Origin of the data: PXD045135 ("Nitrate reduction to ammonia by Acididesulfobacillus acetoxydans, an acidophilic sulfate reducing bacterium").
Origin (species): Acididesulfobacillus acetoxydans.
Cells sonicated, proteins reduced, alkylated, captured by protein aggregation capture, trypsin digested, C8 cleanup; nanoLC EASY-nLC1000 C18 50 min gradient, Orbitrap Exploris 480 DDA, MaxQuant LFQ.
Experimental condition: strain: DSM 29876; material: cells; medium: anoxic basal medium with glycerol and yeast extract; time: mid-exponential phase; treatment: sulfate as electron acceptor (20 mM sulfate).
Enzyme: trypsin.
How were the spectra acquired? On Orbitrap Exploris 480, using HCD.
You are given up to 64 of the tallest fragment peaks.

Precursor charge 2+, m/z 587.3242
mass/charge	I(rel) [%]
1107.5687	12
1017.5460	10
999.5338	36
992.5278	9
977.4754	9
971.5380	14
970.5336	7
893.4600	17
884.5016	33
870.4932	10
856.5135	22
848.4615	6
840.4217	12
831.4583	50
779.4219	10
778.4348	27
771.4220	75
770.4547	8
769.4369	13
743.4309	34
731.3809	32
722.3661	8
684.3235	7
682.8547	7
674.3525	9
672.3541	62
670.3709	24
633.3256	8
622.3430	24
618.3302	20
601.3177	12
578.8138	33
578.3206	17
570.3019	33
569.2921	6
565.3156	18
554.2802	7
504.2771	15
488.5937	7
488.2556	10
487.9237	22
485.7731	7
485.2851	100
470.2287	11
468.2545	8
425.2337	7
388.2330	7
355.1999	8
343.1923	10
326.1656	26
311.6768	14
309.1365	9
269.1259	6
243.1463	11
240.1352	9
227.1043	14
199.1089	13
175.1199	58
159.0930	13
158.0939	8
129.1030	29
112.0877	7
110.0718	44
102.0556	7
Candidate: WRVVEVTER [0.99]
Modifications: none; Chemical formula: C52H84N16O15; Theoretical neutral mass: 1172.6302 Da; Bonds covered: 6 of 8; Source protein: Small ribosomal subunit protein uS17 (rpsQ, A0A8S0X3J5)
Fragment annotation: y1 175.12; y4 504.28; y5 633.33; y7 831.46; b2 343.19; b5 670.37; b6 769.44; b7 870.49; b8 999.53; y1-NH3 158.09; y8-NH3 970.53; y8-H2O(2+) 485.29; y8-NH3(2+) 485.77; b2-NH3 326.17; b3-NH3 425.23; a8 971.54; prec-H2O(2+) 578.32; prec-NH3(2+) 578.81; imm. E 102.06; imm. R-NH3 112.09; imm. W 159.09
Probably mixed in: ERIMAAVLPEKDVDGVHPVNR/4 at m/z 587.06, with y3 388.23; b5 601.32; y5 622.34; b6 672.35; b7 771.42; y7 778.43; b8 884.50; y8 893.46; y9 992.53